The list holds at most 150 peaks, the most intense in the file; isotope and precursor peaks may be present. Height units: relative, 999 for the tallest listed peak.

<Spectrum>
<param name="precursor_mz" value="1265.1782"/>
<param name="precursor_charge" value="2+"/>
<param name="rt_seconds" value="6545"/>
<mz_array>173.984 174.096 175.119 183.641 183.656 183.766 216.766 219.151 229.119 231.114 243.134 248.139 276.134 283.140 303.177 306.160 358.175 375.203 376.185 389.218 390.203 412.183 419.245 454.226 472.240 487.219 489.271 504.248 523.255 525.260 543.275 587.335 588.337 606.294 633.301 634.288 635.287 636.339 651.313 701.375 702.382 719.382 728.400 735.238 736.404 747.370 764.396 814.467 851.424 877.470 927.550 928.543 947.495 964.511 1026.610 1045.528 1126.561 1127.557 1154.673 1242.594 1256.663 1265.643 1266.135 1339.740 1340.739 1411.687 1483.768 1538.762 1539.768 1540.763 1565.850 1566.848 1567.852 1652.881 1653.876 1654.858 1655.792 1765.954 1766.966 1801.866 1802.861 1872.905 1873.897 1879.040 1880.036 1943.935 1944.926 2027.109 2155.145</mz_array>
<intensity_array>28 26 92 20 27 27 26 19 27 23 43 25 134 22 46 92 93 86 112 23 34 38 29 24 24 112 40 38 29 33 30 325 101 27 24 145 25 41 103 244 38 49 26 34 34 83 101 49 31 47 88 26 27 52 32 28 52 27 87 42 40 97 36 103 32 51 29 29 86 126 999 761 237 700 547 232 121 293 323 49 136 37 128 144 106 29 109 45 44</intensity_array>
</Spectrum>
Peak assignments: 175.119 = y1+ +R | 306.160 = y2+ +M | 419.245 = y3+ +I | 587.335 = y5+ +PA | 701.375 = y6+ +N | 814.467 = y7+ +L | 927.550 = y8+ +L | 1026.610 = y9+ +V | 1154.673 = y10+ +Q | 1339.740 = y12+ +GQ | 1565.850 = y14+ +PE | 1652.881 = y15+ +S | 1765.954 = y16+ +L | 1879.040 = y17+ +L | 2155.145 = y19+ +EF | 276.134 = b2+ +QF | 375.203 = b3+ +V | 504.248 = b4+ +E | 651.313 = b5+ +F | 764.396 = b6+ +L | 877.470 = b7+ +L | 964.511 = b8+ +S | 358.175 = b3-NH3+ | 487.219 = b4-NH3+ | 633.301 = b5-H2O+ | 634.288 = b5-NH3+ | 747.370 = b6-NH3+ | 947.495 = b8-NH3+ | 248.139 = a2+ | 736.404 = a6+ | 1256.663 = p-NH3++ | 229.119 = internal-VE | 283.140 = internal-NPA | 376.185 = internal-FVE | 390.203 = internal-EFL | 412.183 = internal-PEGQ | 489.271 = internal-VEFL | 523.255 = internal-FVEF | 588.337 = y5+ iso1 | 635.287 = b5-NH3+ iso1 | 702.382 = y6+ iso1 | 1340.739 = y12+ iso1 | 1566.848 = y14+ iso1 | 1567.852 = y14+ iso2 | 1653.876 = y15+ iso1 | 1766.966 = y16+ iso1 | 1880.036 = y17+ iso1
Best candidate: QFVEFLLSPEGQQVLLNPAIMR
Chance of being right: 99%
Calculated mass: 2528.3461 Da | Precursor mass error: -1.7 ppm | Bond coverage: 17 of 21 | Source protein: Extracellular solute-binding protein, family 1 (Pden_4658, A1BB25) | Location: 266-287 | Species: Paracoccus denitrificans | Order not shown by the fragments: Q1-F2, P9-E10, G11-Q12, P18-A19

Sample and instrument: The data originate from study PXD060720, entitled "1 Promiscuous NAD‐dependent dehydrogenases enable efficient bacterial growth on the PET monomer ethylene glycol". Source species: Paracoccus denitrificans SD1. Recorded for this sample: material: cells. Proteolysis: trypsin. Precursors were fragmented using HCD; instrument: Orbitrap Exploris 480.